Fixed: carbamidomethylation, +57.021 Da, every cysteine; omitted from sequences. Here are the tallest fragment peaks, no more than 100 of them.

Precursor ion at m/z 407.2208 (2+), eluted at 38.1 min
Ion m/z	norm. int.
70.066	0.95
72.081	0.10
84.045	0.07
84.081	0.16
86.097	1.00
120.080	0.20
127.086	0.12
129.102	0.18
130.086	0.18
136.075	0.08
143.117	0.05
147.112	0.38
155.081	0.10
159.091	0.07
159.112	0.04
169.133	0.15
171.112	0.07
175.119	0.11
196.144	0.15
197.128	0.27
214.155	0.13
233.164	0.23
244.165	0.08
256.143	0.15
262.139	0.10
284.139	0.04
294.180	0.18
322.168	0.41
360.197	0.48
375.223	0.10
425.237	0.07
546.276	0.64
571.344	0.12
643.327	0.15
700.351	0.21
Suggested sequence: LGPWGQR
Confidence in the match: 0.98
Modifications: none
Share of listed intensity explained: 62%
Cleavages seen: 5 of 6
Protein match: Serpin family D member 1 (SERPIND1, F6R4P6)
Cleavage: one end was not made by the enzyme
Order taken from the database: G5-Q6
Ions assigned: y(1)+ (175.12); y(3)+ (360.20); y(4)+ (546.28); y(5)+ (643.33); y(5)++ (322.17); y(6)+ (700.35); b(2)+ (171.11); a(2)+ (143.12); int(GP-CO) (127.09); int(GP) (155.08); int(PW-CO) (256.14); int(PW) (284.14); imm(P) (70.07); imm(Q-NH3) (84.05); imm(L/I) (86.10); imm(W) (159.09)

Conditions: Biological source: Bos taurus. The study asks how infection with the parasite Theileria annulata changes the protein cargo of extracellular vesicles released by host cells. EV were isolated from a bovine lymphosarcoma cell line (BL20) and the same line infected in vitro with T. annulata (TBL20), with six biological replicates each, and compared by label-free proteomics. Sample details: strain: TBL20 (BL20 infected with Theileria annulata Hissar); material: extracellular vesicles from culture supernatant; treatment: Theileria annulata infection; time: 12 hours conditioning; medium: RPMI with 20% EV-depleted fetal calf serum; extract: ultracentrifugation EV pellet, tryptic digest. Cleaved with trypsin. Spectrometer: Q Exactive.